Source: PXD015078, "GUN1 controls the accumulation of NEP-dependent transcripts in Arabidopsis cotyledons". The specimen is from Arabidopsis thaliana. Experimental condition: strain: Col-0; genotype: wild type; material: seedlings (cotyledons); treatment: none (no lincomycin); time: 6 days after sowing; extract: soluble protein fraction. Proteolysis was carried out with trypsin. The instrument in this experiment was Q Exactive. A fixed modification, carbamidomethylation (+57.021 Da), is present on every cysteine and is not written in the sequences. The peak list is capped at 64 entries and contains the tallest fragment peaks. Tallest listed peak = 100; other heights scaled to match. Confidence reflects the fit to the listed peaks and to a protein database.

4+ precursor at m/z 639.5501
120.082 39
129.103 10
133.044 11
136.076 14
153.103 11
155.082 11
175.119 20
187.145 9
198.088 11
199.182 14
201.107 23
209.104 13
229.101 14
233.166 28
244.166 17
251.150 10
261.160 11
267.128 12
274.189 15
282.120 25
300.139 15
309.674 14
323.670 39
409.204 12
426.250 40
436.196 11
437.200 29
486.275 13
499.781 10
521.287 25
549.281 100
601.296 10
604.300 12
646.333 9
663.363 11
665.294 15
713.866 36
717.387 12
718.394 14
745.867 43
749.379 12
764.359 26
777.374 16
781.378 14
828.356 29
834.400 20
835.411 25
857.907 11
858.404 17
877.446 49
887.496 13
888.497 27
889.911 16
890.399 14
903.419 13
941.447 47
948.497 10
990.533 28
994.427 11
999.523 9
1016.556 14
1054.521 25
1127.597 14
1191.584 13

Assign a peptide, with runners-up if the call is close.
SGHPGLPMGCAPMAHILYDEVM[+15.9949]R
Probability: 0.99

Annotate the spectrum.
175.119 = y1 +R; 665.294 = y5; 828.356 = y6 +Y; 941.447 = y7 +L; 1054.521 = y8 +I; 1191.584 = y9 +H; 745.867 = y12 2+ +PMA; 781.378 = y13 2+ +A; 889.911 = y15 2+ +GC; 282.120 = b3 +SGH; 436.196 = b5 +PG; 549.281 = b6 +L; 646.333 = b7 +P; 323.670 = b7 2+; 777.374 = b8 +M; 834.400 = b9 +G; 994.427 = b10 +C; 267.128 = y4-NH3 2+; 601.296 = y5-CH4SO; 764.359 = y6-CH4SO; 877.446 = y7-CH4SO; 990.533 = y8-CH4SO; 713.866 = y12-CH4SO 2+; 857.907 = y15-CH4SO 2+; 521.287 = a6; 749.379 = a8; 300.139 = int. APM; 437.200 = int. PMAH; 663.363 = int. PMAHIL; 133.044 = imm C(cam); 136.076 = imm Y; 858.404 = y15-CH4SO 2+ iso1

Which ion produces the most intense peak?
The annotation at m/z 549.281 is b6, which stands for the first 6 residues (SGHPGL), charge 1+.

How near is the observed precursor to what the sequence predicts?
The m/z calculates to 639.5470, so the error is +4.8 ppm.

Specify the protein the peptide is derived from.
Transketolase-1, chloroplastic (TKL-1, Q8RWV0), residues 101 to 123; it is shared, with other genes numbering 1.